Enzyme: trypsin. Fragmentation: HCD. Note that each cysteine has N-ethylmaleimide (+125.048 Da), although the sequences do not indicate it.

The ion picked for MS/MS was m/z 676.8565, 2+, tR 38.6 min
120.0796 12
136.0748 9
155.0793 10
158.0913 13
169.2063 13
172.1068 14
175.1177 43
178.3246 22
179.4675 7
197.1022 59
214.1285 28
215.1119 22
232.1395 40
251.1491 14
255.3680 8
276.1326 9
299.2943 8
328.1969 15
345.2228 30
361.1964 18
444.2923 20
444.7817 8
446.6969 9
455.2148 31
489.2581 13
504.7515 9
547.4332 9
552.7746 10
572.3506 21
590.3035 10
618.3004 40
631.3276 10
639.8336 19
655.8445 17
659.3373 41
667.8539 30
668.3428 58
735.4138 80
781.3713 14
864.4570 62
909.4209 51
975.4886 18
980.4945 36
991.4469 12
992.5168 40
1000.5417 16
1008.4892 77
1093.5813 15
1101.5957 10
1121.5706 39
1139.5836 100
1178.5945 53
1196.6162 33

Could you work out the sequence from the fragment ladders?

The uncharged mass of the precursor at m/z 676.8565 (2+) is 1351.698 Da.

y ladder as read from the C-terminus, with water plus a proton (19.018) as the base:
y1 175.1177: +156.0999 = R
y2 232.1395: +57.0218 = G
y3 345.2228: +113.0833 = L/I
y4 444.2923: +99.0695 = V
y5 572.3506: +128.0583 = Q
y6 735.4138: +163.0632 = Y
y7 864.4570: +129.0432 = E
y8 992.5168: +128.0598 = Q
y9 1139.5836: +147.0668 = F
Remainder from the last y ion to MH+: 213.12 = a gap, perhaps G + R, or N + V

b-ion ladder, read starting at the N-terminus, from a single proton (1.007):
b2 214.1285: +213.1212 = a gap, perhaps G + R, or N + V
b3 361.1964: +147.0679 = F
b4 489.2581: +128.0617 = Q
b5 618.3004: +129.0423 = E
b6 781.3713: +163.0709 = Y
b7 909.4209: +128.0496 = Q
b8 1008.4892: +99.0683 = V
b9 1121.5706: +113.0814 = L/I
b10 1178.5945: +57.0239 = G
MH+ minus water minus the last b ion: 156.10 = R

These singly charged ions give only part of the sequence: [213.1212 Da]FQEYQVLGR. Leu and Ile weigh the same, so both are written L.

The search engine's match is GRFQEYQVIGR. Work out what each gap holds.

GR accounts for the 213.1212 gap (calc. 213.123).
Total: 1351.700 Da calculated, 1351.698 Da from the precursor.

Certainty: confident, 99%
Peak assignments: 120.0796 -> Imm-F | 136.0748 -> Imm-Y | 158.0913 -> y1-17 | 175.1177 -> y1 | 197.1022 -> b2-17 | 214.1285 -> b2 | 215.1119 -> y2-17 | 232.1395 -> y2 | 276.1326 -> internal FQ | 328.1969 -> y3-17 | 345.2228 -> y3 | 361.1964 -> b3 | 444.2923 -> y4 | 446.6969 -> b7-17^2 | 455.2148 -> b7^2 | 489.2581 -> b4 | 504.7515 -> b8^2 | 552.7746 -> b9-17^2 | 572.3506 -> y5 | 590.3035 -> a5 | 618.3004 -> b5 | 639.8336 -> y10-17^2 | 667.8539 -> parent-18^2 | 668.3428 -> parent-17^2 | 735.4138 -> y6 | 781.3713 -> b6 | 864.4570 -> y7 | 909.4209 -> b7 | 975.4886 -> y8-17 | 980.4945 -> a8 | 992.5168 -> y8 | 1008.4892 -> b8 | 1093.5813 -> a9 | 1121.5706 -> b9 | 1139.5836 -> y9 | 1178.5945 -> b10